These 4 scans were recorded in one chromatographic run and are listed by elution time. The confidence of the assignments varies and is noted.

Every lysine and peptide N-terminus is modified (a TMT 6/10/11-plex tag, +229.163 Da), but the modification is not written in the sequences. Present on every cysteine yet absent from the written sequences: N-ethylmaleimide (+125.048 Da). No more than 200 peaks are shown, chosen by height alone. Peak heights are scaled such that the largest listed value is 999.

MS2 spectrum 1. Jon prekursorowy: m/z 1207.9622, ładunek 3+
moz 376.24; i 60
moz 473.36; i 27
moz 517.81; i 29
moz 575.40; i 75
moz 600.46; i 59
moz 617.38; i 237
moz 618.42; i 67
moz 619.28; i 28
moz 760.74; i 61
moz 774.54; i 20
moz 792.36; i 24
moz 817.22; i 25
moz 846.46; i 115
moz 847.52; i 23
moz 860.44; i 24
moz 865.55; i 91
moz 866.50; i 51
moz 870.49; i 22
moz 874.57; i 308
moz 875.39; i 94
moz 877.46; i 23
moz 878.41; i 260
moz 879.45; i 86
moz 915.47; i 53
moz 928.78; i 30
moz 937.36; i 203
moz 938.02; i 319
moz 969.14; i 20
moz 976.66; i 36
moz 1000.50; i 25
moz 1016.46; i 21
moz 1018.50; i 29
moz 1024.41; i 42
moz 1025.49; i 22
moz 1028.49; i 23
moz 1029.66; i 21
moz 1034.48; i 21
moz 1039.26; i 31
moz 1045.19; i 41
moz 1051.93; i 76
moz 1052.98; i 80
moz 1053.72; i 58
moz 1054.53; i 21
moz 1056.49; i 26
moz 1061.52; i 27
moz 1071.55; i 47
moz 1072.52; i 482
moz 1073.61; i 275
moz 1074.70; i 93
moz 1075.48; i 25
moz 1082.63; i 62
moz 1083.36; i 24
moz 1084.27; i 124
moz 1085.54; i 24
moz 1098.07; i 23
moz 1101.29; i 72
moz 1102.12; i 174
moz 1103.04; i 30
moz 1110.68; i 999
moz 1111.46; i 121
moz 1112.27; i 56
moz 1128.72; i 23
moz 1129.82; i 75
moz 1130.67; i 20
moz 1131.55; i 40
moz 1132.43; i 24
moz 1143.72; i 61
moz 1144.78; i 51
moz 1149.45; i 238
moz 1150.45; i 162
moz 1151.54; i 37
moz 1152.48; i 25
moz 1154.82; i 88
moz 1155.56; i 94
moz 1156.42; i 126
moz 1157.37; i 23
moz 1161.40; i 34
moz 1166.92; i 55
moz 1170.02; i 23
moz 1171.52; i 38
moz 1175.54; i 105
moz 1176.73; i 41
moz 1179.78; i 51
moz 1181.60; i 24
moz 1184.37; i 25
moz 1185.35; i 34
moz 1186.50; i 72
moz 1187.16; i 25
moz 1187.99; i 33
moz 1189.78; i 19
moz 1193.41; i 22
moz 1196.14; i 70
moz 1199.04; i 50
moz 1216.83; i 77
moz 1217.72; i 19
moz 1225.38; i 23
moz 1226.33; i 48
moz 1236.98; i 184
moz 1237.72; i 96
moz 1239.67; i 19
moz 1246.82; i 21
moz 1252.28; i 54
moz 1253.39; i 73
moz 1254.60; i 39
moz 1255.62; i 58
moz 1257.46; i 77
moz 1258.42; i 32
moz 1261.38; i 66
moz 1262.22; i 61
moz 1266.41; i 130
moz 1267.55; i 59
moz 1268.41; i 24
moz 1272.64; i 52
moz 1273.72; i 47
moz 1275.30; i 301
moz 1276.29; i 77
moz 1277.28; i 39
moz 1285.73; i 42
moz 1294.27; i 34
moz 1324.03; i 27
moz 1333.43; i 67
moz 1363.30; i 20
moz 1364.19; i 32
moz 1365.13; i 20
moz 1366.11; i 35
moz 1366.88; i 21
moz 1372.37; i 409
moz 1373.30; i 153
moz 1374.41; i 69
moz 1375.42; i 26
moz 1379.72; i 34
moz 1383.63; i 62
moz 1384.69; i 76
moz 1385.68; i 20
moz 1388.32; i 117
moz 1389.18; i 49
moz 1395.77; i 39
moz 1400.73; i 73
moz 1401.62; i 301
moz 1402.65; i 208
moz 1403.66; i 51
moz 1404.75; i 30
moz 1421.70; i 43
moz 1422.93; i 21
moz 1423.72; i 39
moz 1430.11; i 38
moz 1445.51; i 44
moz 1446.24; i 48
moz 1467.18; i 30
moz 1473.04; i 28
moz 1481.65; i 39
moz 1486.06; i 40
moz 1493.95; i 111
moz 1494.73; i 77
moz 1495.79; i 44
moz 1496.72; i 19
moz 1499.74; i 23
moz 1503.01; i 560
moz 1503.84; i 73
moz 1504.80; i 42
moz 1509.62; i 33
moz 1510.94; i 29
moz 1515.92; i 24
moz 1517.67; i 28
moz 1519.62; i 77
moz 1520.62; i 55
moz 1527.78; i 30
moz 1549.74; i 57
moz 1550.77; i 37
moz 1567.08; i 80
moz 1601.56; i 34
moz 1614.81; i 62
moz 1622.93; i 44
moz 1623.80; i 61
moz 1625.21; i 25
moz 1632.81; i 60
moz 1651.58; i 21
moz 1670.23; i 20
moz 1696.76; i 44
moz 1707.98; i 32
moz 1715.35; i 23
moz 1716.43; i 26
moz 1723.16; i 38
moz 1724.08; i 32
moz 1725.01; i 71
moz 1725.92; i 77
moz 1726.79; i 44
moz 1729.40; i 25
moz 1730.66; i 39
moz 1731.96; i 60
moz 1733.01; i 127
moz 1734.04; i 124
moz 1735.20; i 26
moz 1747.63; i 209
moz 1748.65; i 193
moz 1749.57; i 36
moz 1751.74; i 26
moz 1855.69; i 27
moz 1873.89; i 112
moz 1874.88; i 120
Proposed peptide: GSSNTSDRDLAGELDKDETVPENDQIK picked at isotope +1 (0.98)
Fragment annotation: 1110.68 b17++, 1503.01 b24++, 1072.52 y7, 1372.37 y20++, 874.57 b15++, 1275.30 b20++, 1401.62 y10, 1073.61 y7 isotope, 878.41 b7, 1149.45 b9, 617.38 y3, 1747.63 b15, 1402.65 y10 isotope, 937.36 y12++, 1748.65 b15 isotope, 1236.98 y18++, 1150.45 b9 isotope, 1874.88 y12 isotope, 1388.32 b22++, 846.46 y5, 1873.89 y12, 1175.54 b18++, 865.55 b15-H2O++, 879.45 b7 isotope, 1567.08 b25++, 1519.62 b13, 618.42 y3 isotope, 376.24 y1, 1632.81 b14, 1520.62 b13 isotope, 1272.64 y9, 1273.72 y9 isotope, 847.52 y5 isotope, 1034.48 b8

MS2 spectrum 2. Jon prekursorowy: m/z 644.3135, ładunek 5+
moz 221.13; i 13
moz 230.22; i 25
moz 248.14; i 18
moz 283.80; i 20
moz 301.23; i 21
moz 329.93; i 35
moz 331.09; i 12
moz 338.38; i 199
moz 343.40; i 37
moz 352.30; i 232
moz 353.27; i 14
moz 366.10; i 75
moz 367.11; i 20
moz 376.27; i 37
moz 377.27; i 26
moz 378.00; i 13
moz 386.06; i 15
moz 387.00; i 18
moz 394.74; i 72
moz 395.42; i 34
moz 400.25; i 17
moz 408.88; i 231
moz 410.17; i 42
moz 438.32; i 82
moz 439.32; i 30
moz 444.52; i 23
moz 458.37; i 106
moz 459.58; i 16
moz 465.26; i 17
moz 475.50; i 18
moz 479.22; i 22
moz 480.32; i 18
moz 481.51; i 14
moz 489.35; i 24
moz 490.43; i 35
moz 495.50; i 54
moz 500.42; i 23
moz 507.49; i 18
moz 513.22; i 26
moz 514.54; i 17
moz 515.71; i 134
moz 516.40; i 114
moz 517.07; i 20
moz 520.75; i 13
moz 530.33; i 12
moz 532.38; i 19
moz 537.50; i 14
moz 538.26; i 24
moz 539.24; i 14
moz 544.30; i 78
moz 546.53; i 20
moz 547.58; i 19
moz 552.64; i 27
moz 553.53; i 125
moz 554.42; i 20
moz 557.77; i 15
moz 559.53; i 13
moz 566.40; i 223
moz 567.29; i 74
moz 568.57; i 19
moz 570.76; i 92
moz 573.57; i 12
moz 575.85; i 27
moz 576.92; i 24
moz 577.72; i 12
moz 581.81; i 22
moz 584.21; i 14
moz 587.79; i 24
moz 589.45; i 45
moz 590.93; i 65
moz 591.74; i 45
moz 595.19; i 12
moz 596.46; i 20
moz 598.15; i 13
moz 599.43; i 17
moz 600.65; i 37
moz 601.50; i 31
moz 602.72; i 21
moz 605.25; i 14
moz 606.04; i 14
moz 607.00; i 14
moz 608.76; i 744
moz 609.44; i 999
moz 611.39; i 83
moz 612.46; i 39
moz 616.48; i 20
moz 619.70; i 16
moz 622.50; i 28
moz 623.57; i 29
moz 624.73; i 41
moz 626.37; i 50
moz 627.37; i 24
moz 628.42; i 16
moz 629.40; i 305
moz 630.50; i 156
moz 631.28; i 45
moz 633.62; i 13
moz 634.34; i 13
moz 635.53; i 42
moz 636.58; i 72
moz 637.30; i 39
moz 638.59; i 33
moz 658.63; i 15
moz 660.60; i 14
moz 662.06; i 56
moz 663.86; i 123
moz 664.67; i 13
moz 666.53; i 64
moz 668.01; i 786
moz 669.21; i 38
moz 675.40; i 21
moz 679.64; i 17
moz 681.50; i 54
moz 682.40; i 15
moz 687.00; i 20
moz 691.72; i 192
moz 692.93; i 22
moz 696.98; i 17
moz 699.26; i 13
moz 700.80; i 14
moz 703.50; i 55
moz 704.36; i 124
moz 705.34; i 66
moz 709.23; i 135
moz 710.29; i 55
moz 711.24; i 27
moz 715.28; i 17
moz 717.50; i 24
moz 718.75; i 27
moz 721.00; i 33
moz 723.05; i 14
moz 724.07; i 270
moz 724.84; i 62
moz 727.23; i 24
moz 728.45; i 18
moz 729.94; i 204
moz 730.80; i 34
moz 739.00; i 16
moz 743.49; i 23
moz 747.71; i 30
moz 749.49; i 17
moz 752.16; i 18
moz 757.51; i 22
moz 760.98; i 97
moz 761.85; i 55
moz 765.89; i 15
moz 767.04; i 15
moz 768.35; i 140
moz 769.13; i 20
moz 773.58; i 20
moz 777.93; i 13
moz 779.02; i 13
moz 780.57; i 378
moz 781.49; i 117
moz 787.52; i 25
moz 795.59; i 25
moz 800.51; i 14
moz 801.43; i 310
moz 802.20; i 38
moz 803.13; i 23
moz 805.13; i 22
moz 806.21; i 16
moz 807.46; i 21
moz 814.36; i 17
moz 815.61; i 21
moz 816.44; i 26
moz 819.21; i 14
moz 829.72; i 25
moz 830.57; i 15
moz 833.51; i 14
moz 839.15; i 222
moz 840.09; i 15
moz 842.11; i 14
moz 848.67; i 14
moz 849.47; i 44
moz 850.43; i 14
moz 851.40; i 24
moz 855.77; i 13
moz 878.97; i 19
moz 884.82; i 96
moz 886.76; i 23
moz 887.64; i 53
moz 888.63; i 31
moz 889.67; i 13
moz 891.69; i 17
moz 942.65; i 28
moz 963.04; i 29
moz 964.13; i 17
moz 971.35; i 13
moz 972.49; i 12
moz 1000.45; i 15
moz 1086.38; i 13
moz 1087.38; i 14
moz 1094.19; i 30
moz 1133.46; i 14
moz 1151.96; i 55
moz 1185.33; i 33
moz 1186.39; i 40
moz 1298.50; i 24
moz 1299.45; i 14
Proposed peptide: AHQHLVDFDCHLDDIRQDWTNQR picked at isotope +1 (0.95)
Fragment annotation: 668.01 b14+++, 608.76 y9++, 780.57 y12++, 801.43 y18+++ or y6-H2O, 629.40 b13+++, 724.07 y11++, 352.30 b4++, 408.88 b5++, 566.40 b3, 729.94 y16+++, 768.35 y17+++, 515.71 b7++, 553.53 b11+++, 704.36 y5, 458.37 b6++, 760.98 b10++, 884.82 y20+++, 438.32 b2, 567.29 b3 isotope, 705.34 y5 isotope, 703.50 b4, 439.32 b2 isotope, 816.44 b5, 301.23 b1

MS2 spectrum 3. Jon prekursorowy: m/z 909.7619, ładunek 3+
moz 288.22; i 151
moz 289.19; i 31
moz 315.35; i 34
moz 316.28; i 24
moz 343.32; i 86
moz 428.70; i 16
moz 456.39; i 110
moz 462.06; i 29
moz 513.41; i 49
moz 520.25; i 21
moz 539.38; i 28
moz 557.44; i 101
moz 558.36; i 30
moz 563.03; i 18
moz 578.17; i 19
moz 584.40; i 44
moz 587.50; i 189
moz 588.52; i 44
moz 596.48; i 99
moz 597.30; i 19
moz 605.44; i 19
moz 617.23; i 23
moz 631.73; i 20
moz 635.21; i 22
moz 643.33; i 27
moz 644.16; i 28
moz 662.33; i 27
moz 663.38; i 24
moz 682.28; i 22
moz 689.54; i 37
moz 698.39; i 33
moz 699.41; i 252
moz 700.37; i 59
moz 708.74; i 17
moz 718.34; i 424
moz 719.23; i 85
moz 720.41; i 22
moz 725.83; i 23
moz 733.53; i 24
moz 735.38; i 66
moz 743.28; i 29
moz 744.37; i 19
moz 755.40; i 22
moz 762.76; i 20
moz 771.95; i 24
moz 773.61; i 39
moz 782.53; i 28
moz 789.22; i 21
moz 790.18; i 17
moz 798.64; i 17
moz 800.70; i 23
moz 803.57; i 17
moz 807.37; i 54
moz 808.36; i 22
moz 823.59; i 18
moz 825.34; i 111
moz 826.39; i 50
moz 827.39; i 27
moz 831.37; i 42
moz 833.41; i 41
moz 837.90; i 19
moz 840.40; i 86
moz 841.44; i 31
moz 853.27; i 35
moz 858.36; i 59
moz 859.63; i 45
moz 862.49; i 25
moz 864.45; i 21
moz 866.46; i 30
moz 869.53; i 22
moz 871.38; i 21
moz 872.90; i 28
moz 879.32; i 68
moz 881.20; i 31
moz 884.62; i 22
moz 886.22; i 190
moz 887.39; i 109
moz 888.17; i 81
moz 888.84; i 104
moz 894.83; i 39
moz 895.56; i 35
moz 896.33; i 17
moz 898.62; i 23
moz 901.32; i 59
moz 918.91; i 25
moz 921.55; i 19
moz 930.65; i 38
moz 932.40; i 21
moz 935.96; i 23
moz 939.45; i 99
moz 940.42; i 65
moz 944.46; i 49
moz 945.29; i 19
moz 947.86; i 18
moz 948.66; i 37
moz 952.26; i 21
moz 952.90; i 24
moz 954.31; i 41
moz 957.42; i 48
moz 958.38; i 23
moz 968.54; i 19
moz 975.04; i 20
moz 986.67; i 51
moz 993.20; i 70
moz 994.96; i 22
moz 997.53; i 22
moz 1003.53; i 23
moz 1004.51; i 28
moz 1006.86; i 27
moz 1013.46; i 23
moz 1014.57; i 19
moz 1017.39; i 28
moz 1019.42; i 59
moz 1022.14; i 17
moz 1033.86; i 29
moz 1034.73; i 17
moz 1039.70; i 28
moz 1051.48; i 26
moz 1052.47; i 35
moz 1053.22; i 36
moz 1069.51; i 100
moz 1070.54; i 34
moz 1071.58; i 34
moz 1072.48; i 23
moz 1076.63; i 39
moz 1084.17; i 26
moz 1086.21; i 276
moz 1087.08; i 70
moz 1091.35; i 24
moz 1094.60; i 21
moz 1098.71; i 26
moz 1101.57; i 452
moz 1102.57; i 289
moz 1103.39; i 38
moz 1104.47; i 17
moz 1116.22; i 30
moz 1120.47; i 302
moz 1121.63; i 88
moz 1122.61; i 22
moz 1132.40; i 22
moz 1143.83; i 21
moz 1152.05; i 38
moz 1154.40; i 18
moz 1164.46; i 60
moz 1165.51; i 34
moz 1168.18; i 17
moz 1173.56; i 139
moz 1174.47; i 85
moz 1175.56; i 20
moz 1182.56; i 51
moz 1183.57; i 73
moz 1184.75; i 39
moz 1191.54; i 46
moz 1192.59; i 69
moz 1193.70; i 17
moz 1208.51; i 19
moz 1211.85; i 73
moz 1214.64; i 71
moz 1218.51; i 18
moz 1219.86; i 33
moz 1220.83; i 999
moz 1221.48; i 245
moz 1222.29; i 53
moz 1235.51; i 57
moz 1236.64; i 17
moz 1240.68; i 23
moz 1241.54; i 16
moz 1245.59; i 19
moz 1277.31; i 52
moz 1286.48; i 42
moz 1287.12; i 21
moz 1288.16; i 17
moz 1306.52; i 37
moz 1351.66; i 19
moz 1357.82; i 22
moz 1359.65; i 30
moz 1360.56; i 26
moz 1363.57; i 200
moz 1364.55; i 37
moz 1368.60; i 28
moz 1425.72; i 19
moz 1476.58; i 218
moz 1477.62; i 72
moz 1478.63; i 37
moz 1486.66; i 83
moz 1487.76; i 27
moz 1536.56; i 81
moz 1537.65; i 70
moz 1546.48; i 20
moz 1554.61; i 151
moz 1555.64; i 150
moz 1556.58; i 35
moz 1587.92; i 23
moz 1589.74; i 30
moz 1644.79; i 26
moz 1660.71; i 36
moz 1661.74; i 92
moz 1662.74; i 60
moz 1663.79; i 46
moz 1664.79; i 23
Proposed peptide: unassigned

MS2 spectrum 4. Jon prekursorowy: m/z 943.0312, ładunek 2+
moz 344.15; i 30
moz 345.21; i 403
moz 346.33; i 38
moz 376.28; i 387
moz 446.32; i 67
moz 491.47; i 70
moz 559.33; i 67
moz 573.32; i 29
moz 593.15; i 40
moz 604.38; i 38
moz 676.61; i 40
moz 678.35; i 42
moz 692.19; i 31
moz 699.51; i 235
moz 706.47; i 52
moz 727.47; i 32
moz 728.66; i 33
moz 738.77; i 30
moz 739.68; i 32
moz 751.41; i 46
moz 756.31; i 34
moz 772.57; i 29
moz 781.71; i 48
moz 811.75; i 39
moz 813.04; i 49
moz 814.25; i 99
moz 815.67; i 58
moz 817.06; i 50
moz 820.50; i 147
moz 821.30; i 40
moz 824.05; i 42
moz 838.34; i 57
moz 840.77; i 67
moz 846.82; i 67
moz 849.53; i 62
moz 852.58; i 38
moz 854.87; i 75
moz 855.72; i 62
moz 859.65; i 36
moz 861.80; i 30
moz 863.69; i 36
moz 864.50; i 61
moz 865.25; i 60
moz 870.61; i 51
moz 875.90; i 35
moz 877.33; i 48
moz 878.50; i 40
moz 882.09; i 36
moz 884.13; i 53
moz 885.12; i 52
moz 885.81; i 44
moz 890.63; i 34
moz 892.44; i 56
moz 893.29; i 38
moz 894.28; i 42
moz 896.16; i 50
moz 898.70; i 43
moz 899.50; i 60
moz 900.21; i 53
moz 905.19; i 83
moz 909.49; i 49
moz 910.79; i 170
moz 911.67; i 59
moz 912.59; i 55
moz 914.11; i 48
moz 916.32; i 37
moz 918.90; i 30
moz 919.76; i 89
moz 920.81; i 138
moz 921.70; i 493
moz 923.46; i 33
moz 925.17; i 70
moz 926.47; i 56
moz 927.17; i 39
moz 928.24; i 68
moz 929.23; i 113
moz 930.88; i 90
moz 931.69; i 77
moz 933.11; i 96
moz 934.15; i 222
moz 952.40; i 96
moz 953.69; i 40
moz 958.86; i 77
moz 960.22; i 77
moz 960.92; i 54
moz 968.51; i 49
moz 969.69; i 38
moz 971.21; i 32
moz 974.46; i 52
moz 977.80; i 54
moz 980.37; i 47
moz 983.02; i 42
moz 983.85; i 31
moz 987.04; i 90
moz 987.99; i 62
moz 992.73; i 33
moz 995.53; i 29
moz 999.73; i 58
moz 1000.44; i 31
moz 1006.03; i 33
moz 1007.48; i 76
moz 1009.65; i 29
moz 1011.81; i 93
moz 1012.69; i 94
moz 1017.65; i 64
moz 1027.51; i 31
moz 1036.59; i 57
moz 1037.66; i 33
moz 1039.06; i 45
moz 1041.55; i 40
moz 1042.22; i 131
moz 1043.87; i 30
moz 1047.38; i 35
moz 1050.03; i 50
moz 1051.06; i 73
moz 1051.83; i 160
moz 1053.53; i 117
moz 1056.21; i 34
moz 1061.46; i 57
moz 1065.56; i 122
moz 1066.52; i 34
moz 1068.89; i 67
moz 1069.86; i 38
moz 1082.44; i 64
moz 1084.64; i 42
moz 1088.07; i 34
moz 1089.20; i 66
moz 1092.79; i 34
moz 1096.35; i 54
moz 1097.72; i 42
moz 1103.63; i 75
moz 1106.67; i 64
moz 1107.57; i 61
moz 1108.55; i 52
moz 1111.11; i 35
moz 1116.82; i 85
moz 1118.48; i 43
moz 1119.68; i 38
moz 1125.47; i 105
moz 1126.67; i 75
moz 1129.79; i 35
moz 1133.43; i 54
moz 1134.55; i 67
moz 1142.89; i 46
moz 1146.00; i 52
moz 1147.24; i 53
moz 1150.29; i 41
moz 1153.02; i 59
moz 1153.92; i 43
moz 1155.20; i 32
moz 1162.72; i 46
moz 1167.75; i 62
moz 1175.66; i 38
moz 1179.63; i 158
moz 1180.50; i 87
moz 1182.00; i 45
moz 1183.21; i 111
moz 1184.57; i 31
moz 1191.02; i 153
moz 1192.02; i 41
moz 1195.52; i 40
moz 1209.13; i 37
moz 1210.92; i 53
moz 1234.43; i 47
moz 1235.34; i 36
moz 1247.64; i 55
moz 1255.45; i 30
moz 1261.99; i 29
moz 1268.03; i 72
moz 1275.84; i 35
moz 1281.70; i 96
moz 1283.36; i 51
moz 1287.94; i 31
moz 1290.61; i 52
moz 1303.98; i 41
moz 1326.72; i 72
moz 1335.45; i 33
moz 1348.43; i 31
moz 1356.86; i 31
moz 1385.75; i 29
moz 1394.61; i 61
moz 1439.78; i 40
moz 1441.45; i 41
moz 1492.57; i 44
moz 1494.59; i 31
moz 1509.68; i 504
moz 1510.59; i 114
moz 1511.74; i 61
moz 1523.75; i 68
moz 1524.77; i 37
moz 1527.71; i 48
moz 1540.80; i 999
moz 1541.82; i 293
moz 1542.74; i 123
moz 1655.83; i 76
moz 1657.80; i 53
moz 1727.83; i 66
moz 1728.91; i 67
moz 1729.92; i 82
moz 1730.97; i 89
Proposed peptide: N[+0.9840]TLFNLSNFLDK (0.98)
Fragment annotation: 1540.80 y11, 1509.68 b11, 345.21 b1, 376.28 y1, 1541.82 y11 isotope, 934.15 parent-H2O++, 1179.63 y8, 820.50 b5, 1065.56 y7, 1510.59 b11 isotope, 952.40 y6, 1281.70 b9, 1180.50 y8 isotope, 1326.72 y9, 559.33 b3, 446.32 b2, 1134.55 b8, 1394.61 b10, 706.47 b4, 751.41 y4, 678.35 a4, 1439.78 y10, 604.38 y3, 1066.52 y7 isotope

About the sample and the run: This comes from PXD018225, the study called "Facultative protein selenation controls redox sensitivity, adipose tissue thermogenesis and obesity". Taxonomy: Mus musculus. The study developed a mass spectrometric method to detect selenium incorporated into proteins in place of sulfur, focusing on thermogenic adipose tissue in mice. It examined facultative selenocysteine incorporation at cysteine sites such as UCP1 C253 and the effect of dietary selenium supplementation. The sample was digested using trypsin. Spectra from LTQ Orbitrap Velos, fragmentation method CID. The fragment scans are low resolution (about ±0.5 m/z).